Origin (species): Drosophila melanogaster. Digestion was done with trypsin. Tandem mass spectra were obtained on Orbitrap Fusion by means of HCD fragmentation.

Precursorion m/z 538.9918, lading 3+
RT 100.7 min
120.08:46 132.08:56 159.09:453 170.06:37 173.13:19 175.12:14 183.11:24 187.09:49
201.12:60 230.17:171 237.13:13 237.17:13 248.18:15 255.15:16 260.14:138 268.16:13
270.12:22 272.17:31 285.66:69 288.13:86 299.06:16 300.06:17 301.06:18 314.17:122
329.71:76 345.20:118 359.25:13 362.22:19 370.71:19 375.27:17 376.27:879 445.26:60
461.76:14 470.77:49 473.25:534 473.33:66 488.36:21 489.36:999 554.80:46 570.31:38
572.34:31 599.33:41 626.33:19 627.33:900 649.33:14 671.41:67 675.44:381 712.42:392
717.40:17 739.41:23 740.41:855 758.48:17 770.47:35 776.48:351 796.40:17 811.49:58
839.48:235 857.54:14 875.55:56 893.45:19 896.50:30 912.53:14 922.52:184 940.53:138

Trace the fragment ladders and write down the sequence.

Precursor m/z 538.9918, charge 3+, neutral mass 1613.954 Da.

The y ions, taken from the C-terminus, build up from water plus a proton (19.018):
y1 376.27: +357.25 = K(+229.16)
y2 489.36: +113.09 = L/I
y3 675.44: +186.08 = W
y4 776.48: +101.04 = T
y5 875.55: +99.07 = V
Last y -> MH+ (whole peptide): 739.41 = a gap, not read here

b series from the N-terminal end, starting value H+ (1.007):
b1 345.20: +344.19 = D with the terminal +229.16
b2 473.25: +128.05 = Q
b3 570.31: +97.06 = P
b4 627.33: +57.02 = G
b5 740.41: +113.08 = L/I
b6 839.48: +99.07 = V
b7 940.53: +101.05 = T
Step from the final b ion to the whole peptide (MH+ - H2O): 656.42 = a gap, not read here

(tmt)-DQPGLVTWLK(tmt) matches; calculated mass 1613.955 Da. The mass differences alone cannot distinguish L from I.

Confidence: very strong
Annotation: imm. W at 159.09; internal VT-CO at 173.13; internal VT-H2O at 183.11; internal VT at 201.12; tag ion at 230.17; internal TW-CO at 260.14; internal PGL at 268.16; internal TW-H2O at 270.12; internal TW at 288.13; y3-NH3^2+ at 329.71; b1 at 345.20; y1-NH3 at 359.25; y1 at 376.27; a2 at 445.26; b2 at 473.25; y2 at 489.36; b3 at 570.31; a4 at 599.33; b4 at 627.33; y3 at 675.44; a5 at 712.42; b5 at 740.41; y4-H2O at 758.48; y4 at 776.48; a6 at 811.49; b6 at 839.48; y5-H2O at 857.54; y5 at 875.55; a7 at 912.53; b7-H2O at 922.52; b7 at 940.53